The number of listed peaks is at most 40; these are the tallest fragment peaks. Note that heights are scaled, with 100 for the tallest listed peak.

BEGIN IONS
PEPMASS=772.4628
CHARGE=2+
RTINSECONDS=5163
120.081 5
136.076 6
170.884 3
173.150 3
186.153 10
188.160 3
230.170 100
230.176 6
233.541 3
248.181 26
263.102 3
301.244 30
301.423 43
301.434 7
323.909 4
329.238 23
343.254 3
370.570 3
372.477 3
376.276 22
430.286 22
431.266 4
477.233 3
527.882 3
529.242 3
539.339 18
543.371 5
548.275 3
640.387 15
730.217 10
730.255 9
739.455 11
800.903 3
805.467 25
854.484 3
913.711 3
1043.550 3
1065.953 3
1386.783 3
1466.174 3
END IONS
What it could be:
#1 (+229.16)-VTLFDVTYK(+229.16), 0.99
Mods: a TMT 6/10/11-plex tag on the N-terminus and a TMT 6/10/11-plex tag on K9
Elemental formula: C68[13C]8H120N12[15N]2O19
Precursor error: +3.1 ppm
Share of listed intensity explained: 64%
Bonds covered: 8 of 8
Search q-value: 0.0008
Organism: Mus musculus
Annotated peaks:
y1 376.276
y2 539.339
y3 640.387
y4 739.455
y5 854.484
b1 329.238
b2 430.286
b3 543.371
b5 805.467
a1 301.244
int(FD) 263.102
int(TLFD) 477.233
F immonium 120.081
Y immonium 136.076
intact tag 230.170

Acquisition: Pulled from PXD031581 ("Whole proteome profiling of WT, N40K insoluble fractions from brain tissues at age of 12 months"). The sample was taken from Mus musculus. The enzyme used for digestion was trypsin. The instrument in this experiment was Q Exactive HF; ions were fragmented by HCD.